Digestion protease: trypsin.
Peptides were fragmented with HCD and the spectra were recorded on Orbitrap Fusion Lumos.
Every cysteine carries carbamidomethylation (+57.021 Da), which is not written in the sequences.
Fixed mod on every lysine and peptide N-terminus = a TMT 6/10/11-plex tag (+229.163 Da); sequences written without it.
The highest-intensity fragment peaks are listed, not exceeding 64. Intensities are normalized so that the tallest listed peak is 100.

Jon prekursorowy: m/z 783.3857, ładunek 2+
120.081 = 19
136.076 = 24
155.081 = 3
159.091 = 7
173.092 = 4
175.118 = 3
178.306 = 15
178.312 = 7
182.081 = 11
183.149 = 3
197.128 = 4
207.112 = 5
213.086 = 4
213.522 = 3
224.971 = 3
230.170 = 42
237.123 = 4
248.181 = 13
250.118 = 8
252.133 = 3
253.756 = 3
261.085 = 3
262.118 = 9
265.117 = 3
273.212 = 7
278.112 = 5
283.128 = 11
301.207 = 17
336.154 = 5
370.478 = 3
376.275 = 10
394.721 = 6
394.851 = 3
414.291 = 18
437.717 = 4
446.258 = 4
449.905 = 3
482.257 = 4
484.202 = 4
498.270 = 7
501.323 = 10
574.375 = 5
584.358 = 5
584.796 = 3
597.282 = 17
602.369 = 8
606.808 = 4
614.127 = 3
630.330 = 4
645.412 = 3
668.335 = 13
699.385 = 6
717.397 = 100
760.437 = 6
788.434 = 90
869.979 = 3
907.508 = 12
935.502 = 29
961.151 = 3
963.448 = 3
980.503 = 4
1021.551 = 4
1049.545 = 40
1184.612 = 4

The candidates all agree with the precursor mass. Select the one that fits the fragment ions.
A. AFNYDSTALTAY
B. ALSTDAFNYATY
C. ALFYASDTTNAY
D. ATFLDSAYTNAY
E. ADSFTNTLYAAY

Candidate B. The b and y ions that match come to 2 for A, 10 for B, 3 for C, 3 for D and 2 for E.

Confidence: 99%
Fragment assignments: y1 = 182.081, y2 = 283.128, b1 = 301.207, b2 = 414.291, b3 = 501.323, b4 = 602.369, b5 = 717.397, b6 = 788.434, b7 = 935.502, b8 = 1049.545, y2-H2O = 265.117, y3-H2O = 336.154, b4-H2O = 584.358, b5-H2O = 699.385, a1 = 273.212, a4 = 574.375, a6 = 760.437, a7 = 907.508, a8 = 1021.551, int(AT-H2O) = 155.081, int(AT) = 173.092, int(NY-CO) = 250.118, int(FN) = 262.118, int(NY) = 278.112, immonium F = 120.081, immonium Y = 136.076, whole tag = 230.170